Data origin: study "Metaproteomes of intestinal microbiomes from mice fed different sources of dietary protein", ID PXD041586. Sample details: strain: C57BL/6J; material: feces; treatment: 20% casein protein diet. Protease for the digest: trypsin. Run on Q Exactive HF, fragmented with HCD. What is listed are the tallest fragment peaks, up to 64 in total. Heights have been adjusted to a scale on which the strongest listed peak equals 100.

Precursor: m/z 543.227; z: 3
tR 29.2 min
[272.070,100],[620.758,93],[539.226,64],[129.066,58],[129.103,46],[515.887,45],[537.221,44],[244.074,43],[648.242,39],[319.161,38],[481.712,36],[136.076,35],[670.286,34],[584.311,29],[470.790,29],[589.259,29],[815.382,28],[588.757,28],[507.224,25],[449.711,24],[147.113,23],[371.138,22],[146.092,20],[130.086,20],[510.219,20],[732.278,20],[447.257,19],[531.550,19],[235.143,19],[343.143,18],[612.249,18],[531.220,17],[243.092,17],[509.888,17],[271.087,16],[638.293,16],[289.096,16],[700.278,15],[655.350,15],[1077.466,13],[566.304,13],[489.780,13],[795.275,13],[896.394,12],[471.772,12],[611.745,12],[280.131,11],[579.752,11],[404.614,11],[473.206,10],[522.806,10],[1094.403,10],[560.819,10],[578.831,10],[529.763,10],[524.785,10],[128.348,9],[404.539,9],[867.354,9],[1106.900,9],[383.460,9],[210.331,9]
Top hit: QC(+57.02)VYDM(+15.99)C(+57.02)AHKGDK, probability 0.99
Modified residues: carbamidomethylation on C2, oxidation on M6 and carbamidomethylation on C7
Formula: C65H102N20O23S3
Calculated mass: 1626.6589 Da
Intensity explained: 63%
Cleavages seen: 10 of 12
Protein: Mucin-2 (Fcgbp, E9Q9C6)
Precursor neutral mass: 1626.659 Da
Residues whose order the peaks leave open: Q1-C2, G11-D12
Matched peaks: 129.103 y1-H2O; 130.086 y1-NH3; 136.076 immonium Y; 147.113 y1; 271.087 b2-H2O; 272.070 b2-NH3; 289.096 b2; 319.161 y3; 371.138 b3-NH3; 447.257 y4; 449.711 y8-CH4SO 2+; 481.712 y8 2+; 507.224 y9-CH4SO 2+; 537.221 precursor-H2O 3+; 539.226 y9 2+; 566.304 y5-H2O; 584.311 y5; 588.757 y10-CH4SO 2+; 589.259 y10-CH4SO 2+ M+1; 611.745 y10-H2O 2+; 612.249 y10-NH3 2+; 620.758 y10 2+; 638.293 y11-CH4SO 2+; 648.242 b5-H2O; 655.350 y6; 670.286 y11 2+; 732.278 b12-H2O 2+; 795.275 b6-H2O; 815.382 y7